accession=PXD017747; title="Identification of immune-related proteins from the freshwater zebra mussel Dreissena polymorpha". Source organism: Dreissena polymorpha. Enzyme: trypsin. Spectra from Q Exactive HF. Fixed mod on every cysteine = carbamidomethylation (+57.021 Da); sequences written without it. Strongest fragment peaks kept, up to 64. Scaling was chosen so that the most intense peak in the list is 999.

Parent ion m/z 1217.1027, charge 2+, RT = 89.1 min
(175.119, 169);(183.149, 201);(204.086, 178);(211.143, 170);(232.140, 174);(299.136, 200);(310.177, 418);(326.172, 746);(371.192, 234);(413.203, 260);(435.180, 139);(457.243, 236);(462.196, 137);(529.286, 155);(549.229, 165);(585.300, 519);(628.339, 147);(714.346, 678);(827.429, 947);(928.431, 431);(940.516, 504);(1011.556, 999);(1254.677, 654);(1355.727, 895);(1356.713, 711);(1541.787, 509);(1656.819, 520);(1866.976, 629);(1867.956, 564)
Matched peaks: 183.149 -> internal PL-CO | 211.143 -> internal PL | 310.177 -> y2 | 326.172 -> internal PLD | 371.192 -> internal LEQ | 413.203 -> internal SPLD | 457.243 -> y3 | 462.196 -> b5-H2O | 549.229 -> b6-H2O | 585.300 -> y4 | 714.346 -> y5 | 827.429 -> y6 | 940.516 -> y7 | 1011.556 -> y8 | 1254.677 -> y11 | 1355.727 -> y12 | 1541.787 -> y13 | 1656.819 -> y14 | 1866.976 -> y16
Likeliest peptide: YTGGTSPLDWTGSVAILEQFYK (confidence 99%)
Calculated mass: 2432.1900 Da
Precursor error: +0.4 ppm
Matched intensity: 77%
Bonds covered: 12 of 21
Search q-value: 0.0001
Order not shown by the fragments: Y1-S6, P7-L8, G12-V14, Y21-K22